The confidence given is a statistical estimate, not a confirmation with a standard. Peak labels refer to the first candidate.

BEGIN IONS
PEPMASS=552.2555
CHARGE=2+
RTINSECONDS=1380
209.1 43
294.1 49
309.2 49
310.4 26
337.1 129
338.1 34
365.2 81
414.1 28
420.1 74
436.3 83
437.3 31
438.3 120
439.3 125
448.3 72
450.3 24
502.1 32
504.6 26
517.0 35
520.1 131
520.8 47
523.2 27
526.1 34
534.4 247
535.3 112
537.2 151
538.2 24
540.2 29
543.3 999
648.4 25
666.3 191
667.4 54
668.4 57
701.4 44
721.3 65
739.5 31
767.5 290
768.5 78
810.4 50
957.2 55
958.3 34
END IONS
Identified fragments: 543.3 -> parent-H2O++; 767.5 -> y(7); 666.3 -> y(6); 537.2 -> y(5); 337.1 -> b(4); 439.3 -> y(9)-H2O++; 438.3 -> b(5); 436.3 -> y(4); 365.2 -> y(3); 768.5 -> y(7) isotope; 420.1 -> b(5)-H2O; 448.3 -> y(9)++; 721.3 -> b(8)-H2O; 668.4 -> b(7); 667.4 -> y(6) isotope; 810.4 -> b(9); 309.2 -> a(4); 294.1 -> y(2); 209.1 -> b(2); 437.3 -> y(4) isotope; 739.5 -> b(8); 648.4 -> y(6)-H2O; 538.2 -> y(5) isotope
Match: [-17.0265]-QPGATETAAM[+15.9949]K, 0.99
Molecular formula: C45H74N12O18S; Monoisotopic mass: 1102.4965 Da; Mass error: -0.0 ppm; Bonds covered: 7 of 10; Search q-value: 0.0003; Neutral mass: 1102.496 Da; Residues whose order the peaks leave open: Q1-P2, G3-A4, M10-K11

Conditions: The specimen is from Clostridioides difficile 050-P50-2011. Sample conditions: material: cells (cytoplasmic proteome); genotype: wild type; treatment: high iron; dose: 15 µM iron; time: exponential growth phase; medium: Clostridium difficile minimal medium (CDMM). The peptides come from proteins digested with trypsin. Acquisition: CID on LTQ Orbitrap Elite. Fragment masses are of low resolution, good to about 0.5 m/z.